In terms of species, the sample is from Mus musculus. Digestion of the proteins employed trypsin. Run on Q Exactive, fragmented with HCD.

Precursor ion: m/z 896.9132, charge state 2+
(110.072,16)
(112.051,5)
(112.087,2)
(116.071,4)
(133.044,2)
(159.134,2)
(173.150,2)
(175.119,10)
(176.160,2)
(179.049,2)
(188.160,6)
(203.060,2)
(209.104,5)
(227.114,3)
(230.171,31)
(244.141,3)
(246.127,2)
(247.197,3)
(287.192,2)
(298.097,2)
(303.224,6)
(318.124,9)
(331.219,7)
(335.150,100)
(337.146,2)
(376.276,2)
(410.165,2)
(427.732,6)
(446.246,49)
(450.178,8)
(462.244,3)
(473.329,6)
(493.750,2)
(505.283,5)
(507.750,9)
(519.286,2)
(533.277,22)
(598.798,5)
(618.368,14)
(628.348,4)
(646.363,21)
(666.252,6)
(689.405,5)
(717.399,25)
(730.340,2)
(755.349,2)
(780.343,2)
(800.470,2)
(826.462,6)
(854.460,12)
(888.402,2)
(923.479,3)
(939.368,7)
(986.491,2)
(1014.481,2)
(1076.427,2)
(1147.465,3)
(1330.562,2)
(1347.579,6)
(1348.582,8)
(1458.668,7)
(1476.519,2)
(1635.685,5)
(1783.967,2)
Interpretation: [+229.1629]-TDSLAHC[+57.0215]ISEDC[+57.0215]R
Estimated confidence: secure, 99%
PTMs: a TMT 6/10/11-plex tag on the N-terminus, carbamidomethylation on C7 and carbamidomethylation on C12; Formula: C68[13C]4H118N21[15N]O27S2; Monoisotopic mass: 1791.8083 Da; Error: +2.0 ppm; Share of listed intensity explained: 85%; Protein's organism: Mus musculus; Order not shown by the fragments: S9-E10
Peak identities: 110.072 H immonium, 112.087 R-NH3 immonium, 133.044 C(cam) immonium, 175.119 y1, 209.104 int. AH, 230.171 tag ion, 298.097 int. HC[+57.0215], 303.224 a1, 318.124 y2-NH3, 331.219 b1, 335.150 y2, 427.732 b6^2, 446.246 b2, 450.178 y3, 505.283 a3, 507.750 b7^2, 533.277 b3, 598.798 b9-H2O^2, 618.368 a4, 628.348 b4-H2O, 646.363 b4, 666.252 y5, 689.405 a5, 717.399 b5, 826.462 a6, 854.460 b6, 888.402 precursor-NH3^2, 939.368 y7, 986.491 a7, 1014.481 b7, 1076.427 y8, 1147.465 y9, 1330.562 y11-NH3, 1347.579 y11, 1348.582 y11 isotope, 1458.668 b11